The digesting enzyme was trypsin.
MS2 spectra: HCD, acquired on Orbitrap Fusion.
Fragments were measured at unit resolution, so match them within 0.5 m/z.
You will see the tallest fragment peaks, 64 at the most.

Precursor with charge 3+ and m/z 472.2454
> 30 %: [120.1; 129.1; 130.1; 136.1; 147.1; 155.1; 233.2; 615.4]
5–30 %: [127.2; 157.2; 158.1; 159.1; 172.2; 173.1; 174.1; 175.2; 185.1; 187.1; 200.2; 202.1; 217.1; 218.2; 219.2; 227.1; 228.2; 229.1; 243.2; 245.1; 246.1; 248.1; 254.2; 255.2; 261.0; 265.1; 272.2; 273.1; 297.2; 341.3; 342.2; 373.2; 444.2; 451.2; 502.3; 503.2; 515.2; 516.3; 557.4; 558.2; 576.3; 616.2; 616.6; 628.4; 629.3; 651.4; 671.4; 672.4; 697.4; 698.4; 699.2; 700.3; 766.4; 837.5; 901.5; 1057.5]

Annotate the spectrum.
| m/z | ion |
|---|---|
| 147.1 | y1 |
| 246.1 | y2 |
| 901.5 | y8 |
| 451.2 | y8(2+) |
| 1057.5 | y10 |
| 651.4 | y12(2+) |
| 261.0 | b2 |
| 129.1 | y1-H2O |
| 228.2 | y2-H2O |
| 698.4 | y5-H2O |
| 243.2 | b2-H2O |
| 233.2 | a2 |
| 120.1 | Imm-F |
| 159.1 | Imm-W |

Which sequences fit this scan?
IFPGVAGGHM[+15.9949]WVK
Match confidence: near certain

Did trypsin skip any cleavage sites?
No site was missed.